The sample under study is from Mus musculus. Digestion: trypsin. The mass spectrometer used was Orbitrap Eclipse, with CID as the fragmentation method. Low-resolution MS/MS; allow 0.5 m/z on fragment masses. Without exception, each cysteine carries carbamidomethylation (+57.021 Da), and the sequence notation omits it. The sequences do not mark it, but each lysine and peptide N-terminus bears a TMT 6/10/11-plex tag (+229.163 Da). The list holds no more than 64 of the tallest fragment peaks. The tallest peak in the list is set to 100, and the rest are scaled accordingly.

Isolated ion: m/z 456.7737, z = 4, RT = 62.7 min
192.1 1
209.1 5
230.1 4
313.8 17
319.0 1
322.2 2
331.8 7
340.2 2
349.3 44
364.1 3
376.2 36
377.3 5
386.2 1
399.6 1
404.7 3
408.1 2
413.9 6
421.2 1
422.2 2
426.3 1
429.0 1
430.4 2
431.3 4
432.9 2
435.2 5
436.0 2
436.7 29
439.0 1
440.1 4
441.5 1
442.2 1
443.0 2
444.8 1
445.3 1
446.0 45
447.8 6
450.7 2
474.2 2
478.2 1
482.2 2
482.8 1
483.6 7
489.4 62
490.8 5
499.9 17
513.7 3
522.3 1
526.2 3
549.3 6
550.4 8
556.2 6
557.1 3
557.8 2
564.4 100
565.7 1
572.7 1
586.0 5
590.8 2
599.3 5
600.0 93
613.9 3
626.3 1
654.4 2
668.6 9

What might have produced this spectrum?
* RLVEAAEEAHLK | very high

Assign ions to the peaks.
y_4 2+ 349.3
y_1 376.2
y_1 13C 377.3
y_10-H2O 3+ 436.7
b_10 3+ 446.0
y_2 489.4
b_7 2+ 499.9
y_8 2+ 549.3
b_8 2+ 564.4
b_9 2+ 600.0
y_9 2+ 613.9
b_10 2+ 668.6

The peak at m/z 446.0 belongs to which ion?
At m/z 446.0: b_10 3+, corresponding to the first 10 residues (RLVEAAEEAH), charge 3+.

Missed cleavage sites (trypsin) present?
Yes: after R1 (1 in all).

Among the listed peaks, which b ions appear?
b7, b8, b9 and b10.